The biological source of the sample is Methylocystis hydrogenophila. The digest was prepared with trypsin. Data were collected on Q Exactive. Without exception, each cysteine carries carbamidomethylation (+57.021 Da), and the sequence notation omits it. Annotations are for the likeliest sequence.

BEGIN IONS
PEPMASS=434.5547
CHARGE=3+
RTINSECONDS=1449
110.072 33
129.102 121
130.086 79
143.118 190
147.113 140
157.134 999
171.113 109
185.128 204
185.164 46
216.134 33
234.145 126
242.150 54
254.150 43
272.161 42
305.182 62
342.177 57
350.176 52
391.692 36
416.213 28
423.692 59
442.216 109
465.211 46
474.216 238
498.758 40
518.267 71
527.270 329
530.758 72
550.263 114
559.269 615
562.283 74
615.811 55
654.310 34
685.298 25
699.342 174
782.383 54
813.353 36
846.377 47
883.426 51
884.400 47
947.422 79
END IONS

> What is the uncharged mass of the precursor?
First m/z − 1.00728, then × 3: 1300.642 Da.

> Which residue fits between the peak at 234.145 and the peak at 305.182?
A residue mass of 71.037, that of alanine (A), matches the observed gap of 71.037.

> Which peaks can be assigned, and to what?
  147.11 y1+ +K
  234.15 y2+ +S
  305.18 y3+ +A
  562.28 y5+ +EQ
  699.34 y6+ +H
  350.18 y6++
  846.38 y7+ +M[Oxidation]
  423.69 y7++
  947.42 y8+ +T
  474.22 y8++
  530.76 y9++ +L
  559.27 y10++ +G
  615.81 y11++ +L
  185.13 b2+ +AL
  242.15 b3+ +G
  129.10 y1-H2O+
  130.09 y1-NH3+
  216.13 y2-H2O+
  416.21 y4-NH3+
  782.38 y7-CH4SO+
  391.69 y7-CH4SO++
  883.43 y8-CH4SO+
  442.22 y8-CH4SO++
  465.21 y8-H2O++
  498.76 y9-CH4SO++
  527.27 y10-CH4SO++
  550.26 y10-H2O++
  157.13 a2+
  143.12 int(LG-CO)
  171.11 int(LG)
  254.15 int(GLT-H2O)
  272.16 int(GLT)
  110.07 imm. H

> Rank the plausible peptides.
1) ALGLTM[Oxidation]HEQASK: 99%

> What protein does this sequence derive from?
Cytochrome c (F7D13_09785, A0ABX6EK95, Methylocystis rosea), residues 133 to 144; number of other genes with the same peptide: 1.

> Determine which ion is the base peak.
The peak at m/z 157.134 comes from a2+, that is, the first 2 residues (AL), charge 1+, minus CO.